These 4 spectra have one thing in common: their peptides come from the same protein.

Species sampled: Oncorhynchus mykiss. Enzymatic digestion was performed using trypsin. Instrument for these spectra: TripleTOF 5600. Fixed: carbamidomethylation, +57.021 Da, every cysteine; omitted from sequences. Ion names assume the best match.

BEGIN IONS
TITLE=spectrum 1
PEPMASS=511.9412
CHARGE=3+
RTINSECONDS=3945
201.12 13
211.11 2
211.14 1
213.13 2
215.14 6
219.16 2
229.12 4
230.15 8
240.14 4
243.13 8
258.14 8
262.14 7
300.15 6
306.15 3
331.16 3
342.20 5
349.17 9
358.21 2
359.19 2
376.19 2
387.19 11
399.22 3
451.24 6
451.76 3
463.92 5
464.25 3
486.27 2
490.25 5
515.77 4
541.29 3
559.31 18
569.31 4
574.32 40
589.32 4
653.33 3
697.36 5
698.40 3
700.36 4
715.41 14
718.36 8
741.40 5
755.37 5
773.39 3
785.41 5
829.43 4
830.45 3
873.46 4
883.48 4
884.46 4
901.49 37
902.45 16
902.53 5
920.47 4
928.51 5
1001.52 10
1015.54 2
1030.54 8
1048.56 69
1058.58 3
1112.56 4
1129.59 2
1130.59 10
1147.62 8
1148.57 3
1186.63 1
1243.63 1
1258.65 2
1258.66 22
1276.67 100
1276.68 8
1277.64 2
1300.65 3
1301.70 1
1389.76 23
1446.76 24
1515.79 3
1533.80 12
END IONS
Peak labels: 262.14: y2+; 349.17: y3+; 559.31: y5+; 715.41: y6+; 358.21: y6++; 901.49: y7+; 451.24: y7++; 1048.56: y8+; 1147.62: y9+; 574.32: y9++; 1276.67: y10+; 1389.76: y11+; 463.92: y11+++; 1446.76: y12+; 258.14: b3+; 387.19: b4+; 331.16: y3-H2O+; 883.48: y7-H2O+; 884.46: y7-NH3+; 1030.54: y8-H2O+; 515.77: y8-H2O++; 1130.59: y9-NH3+; 1258.65: y10-H2O+; 240.14: b3-H2O+; 230.15: a3+; 359.19: a4+; 1533.80: parent+; 201.12: int. LS; 211.11: int. EV-H2O; 215.14: int. IE-CO; 229.12: int. EV; 243.13: int. IE; 342.20: int. IEV; 376.19: int. EVF; 399.22: int. GIEV; 589.32: int. VFWR
Candidates, best first:
- SGIEVFWRPLSDK, probability 99%

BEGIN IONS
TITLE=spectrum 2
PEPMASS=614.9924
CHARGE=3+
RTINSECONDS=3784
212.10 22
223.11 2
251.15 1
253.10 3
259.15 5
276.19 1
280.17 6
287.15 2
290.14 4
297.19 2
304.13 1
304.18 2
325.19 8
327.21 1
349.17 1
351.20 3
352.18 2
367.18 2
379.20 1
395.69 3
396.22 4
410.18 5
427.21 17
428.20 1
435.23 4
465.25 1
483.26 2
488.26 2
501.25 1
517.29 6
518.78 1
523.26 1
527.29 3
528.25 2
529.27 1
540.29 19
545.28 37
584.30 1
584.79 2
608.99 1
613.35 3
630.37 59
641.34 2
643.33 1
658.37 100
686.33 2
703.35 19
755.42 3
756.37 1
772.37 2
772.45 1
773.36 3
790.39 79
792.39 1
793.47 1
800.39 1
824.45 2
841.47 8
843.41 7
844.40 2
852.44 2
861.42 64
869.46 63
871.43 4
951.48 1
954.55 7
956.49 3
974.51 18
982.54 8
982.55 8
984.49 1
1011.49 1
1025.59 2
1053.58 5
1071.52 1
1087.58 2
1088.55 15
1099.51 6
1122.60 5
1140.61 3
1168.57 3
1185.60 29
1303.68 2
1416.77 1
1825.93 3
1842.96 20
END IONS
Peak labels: 290.14: y2+; 427.21: y3+; 540.29: y4+; 703.35: y5+; 352.18: y5++; 790.39: y6+; 395.69: y6++; 861.42: y7+; 974.51: y8+; 1088.55: y9+; 1185.60: y10+; 304.18: b2+; 488.26: b4+; 545.28: b5+; 658.37: b6+; 755.42: b7+; 869.46: b8+; 435.23: b8++; 982.55: b9+; 1053.58: b10+; 527.29: b10++; 1140.61: b11+; 1303.68: b12+; 1416.77: b13+; 410.18: y3-NH3+; 523.26: y4-NH3+; 686.33: y5-NH3+; 772.37: y6-H2O+; 773.36: y6-NH3+; 843.41: y7-H2O+; 844.40: y7-NH3+; 956.49: y8-H2O+; 1071.52: y9-NH3+; 1168.57: y10-NH3+; 584.30: y10-H2O++; 584.79: y10-NH3++; 287.15: b2-NH3+; 528.25: b5-NH3+; 641.34: b6-NH3+; 852.44: b8-NH3+; 483.26: b9-NH3++; 518.78: b10-NH3++; 1122.60: b11-H2O+; 643.33: b12-H2O++; 276.19: a2+; 517.29: a5+; 630.37: a6+; 841.47: a8+; 954.55: a9+; 1025.59: a10+; 608.99: parent-H2O+++; 1842.96: parent+; 212.10: int. PN; 251.15: int. IH; 253.10: int. HD; 325.19: int. IPN
Candidates, best first:
- RFPSGIPNLASYIHDR, probability 99%

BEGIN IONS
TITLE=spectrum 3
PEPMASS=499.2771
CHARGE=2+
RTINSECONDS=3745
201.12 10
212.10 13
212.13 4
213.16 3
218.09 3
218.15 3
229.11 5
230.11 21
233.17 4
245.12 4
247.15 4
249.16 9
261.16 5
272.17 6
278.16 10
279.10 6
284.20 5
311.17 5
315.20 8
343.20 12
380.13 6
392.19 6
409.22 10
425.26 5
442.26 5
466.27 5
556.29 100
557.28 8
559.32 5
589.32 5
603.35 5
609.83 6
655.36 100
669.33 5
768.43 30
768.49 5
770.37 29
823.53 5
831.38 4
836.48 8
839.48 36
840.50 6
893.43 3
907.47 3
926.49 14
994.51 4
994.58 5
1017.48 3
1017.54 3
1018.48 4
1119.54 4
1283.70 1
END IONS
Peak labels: 409.22: y3+; 556.29: y4+; 655.36: y5+; 768.43: y6+; 839.48: y7+; 926.49: y8+; 230.11: b3+; 343.20: b4+; 442.26: b5+; 589.32: b6+; 392.19: y3-NH3+; 212.10: b3-H2O+; 315.20: a4+; 213.16: int. LV
Candidates, best first:
- ASALVFFSR, probability 99%

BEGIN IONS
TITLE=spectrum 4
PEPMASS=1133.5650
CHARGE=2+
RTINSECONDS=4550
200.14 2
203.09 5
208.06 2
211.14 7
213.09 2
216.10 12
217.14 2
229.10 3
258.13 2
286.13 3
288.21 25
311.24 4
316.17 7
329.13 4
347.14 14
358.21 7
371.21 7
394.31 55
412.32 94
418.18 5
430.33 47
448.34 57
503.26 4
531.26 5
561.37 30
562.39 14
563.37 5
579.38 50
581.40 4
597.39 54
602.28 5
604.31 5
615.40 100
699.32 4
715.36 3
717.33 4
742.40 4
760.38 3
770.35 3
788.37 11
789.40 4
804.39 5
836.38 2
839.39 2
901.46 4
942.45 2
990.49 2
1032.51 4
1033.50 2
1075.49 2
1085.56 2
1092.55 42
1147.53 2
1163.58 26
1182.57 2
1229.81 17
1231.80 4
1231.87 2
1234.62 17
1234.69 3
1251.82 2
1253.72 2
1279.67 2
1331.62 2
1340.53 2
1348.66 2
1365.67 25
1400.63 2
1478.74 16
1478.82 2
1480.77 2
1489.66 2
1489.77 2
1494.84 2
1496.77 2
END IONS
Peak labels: 288.21: y2+; 604.31: y5+; 1092.55: y9+; 1163.58: y10+; 1234.62: y11+; 1365.67: y12+; 1478.74: y13+; 216.10: b2+; 347.14: b3+; 418.18: b4+; 531.26: b5+; 717.33: b6+; 788.37: b7+; 901.46: b8+; 1032.51: b9+; 1348.66: y12-NH3+; 329.13: b3-H2O+; 699.32: b6-H2O+; 316.17: int. MAL; 358.21: int. PLF
Candidates, best first:
- SQMALWAIMAAPLFMSNDLR, probability 99%

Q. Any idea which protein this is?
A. Alpha-galactosidase (LOC110529695, A0A060X3E5).

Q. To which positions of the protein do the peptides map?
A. RFPSGIPNLASYIHDR (99-114), SQMALWAIMAAPLFMSNDLR (270-289), SGIEVFWRPLSDK (324-336), ASALVFFSR (337-345).

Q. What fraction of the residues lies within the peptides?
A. Residues covered: 58; residues in the protein: 434; coverage: 13%.